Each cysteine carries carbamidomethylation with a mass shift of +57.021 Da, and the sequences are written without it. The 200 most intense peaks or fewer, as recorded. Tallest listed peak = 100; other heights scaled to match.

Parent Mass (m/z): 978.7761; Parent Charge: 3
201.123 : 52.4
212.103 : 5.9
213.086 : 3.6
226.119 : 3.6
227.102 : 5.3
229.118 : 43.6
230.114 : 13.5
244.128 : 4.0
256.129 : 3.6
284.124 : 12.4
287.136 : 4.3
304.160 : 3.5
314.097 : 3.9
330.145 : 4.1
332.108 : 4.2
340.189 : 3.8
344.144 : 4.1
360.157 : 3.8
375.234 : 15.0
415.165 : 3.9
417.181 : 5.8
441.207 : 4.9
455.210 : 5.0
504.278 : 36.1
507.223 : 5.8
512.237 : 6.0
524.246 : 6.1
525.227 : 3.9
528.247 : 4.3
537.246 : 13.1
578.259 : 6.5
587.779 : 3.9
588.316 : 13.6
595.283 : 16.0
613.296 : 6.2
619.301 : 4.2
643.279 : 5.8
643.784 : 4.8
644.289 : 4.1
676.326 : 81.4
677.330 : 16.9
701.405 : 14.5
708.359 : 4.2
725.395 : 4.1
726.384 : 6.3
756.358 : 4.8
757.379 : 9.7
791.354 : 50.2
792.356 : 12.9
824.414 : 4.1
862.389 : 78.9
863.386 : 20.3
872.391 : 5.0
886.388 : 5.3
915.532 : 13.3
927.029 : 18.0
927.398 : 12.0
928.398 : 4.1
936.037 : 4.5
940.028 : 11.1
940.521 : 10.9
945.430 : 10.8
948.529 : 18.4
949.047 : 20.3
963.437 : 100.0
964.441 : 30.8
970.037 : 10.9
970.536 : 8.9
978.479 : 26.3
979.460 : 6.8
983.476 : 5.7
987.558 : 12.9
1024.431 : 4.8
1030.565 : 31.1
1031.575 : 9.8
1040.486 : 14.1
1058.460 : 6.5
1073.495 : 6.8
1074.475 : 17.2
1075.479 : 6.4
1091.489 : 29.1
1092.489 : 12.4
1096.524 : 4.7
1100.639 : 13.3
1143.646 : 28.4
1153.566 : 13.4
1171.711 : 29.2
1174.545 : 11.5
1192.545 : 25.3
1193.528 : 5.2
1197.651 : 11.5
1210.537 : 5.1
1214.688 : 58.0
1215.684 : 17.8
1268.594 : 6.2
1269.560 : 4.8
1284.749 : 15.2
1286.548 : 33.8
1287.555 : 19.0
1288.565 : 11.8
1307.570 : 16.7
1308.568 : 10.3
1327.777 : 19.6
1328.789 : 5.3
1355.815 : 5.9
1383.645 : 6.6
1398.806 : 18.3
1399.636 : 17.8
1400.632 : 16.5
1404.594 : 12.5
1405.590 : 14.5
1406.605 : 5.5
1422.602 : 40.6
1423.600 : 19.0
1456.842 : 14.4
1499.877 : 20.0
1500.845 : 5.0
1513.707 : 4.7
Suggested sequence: DLMGPELDKDGDLIDDTQTADGDETVR 0.99
Precursor mass error: -0.7 ppm; Observed mass: 2933.306 Da
Annotated peaks: y9 at 963.437, y6 at 676.326, y8 at 862.389, a2 at 201.123, y7 at 791.354, b2 at 229.118, y13 at 1422.602, y4 at 504.278, b12 at 1286.548, y9 13C at 964.441, y10 at 1091.489, y11 at 1192.545, y8 13C at 863.386, b12 13C at 1287.555, y13 13C at 1423.600, b13 at 1399.636, y10-NH3 at 1074.475, y6 13C at 677.330, y12 at 1307.570, b13 13C at 1400.632, y3 at 375.234, y13-NH3 at 1405.590, int(TQ) at 230.114, y10-H2O^2 at 537.246, y7 13C at 792.356, y13-H2O at 1404.594, y10 13C at 1092.489, int(GPE) at 284.124, b12 13C2 at 1288.565, y11-H2O at 1174.545, y9-H2O at 945.430, y12 13C at 1308.568, y10-H2O at 1073.495, y10-NH3 13C at 1075.479, int(TQ-H2O) at 212.103, b4 at 417.181, b6 at 643.279, y13-NH3 13C at 1406.605, int(PE) at 227.102, int(PELD) at 455.210, b7 at 756.358, int(DDT) at 332.108, y5 at 619.301, int(IDD) at 344.144, y4-NH3^2 at 244.128, int(MGPE) at 415.165, y11-H2O^2 at 587.779, int(DDT-H2O) at 314.097, b3 at 360.157, int(PEL) at 340.189

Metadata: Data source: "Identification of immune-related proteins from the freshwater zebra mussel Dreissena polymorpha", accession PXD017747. The sample analysed here came from Dreissena polymorpha. Digest: trypsin. Instrument for these spectra: Q Exactive HF.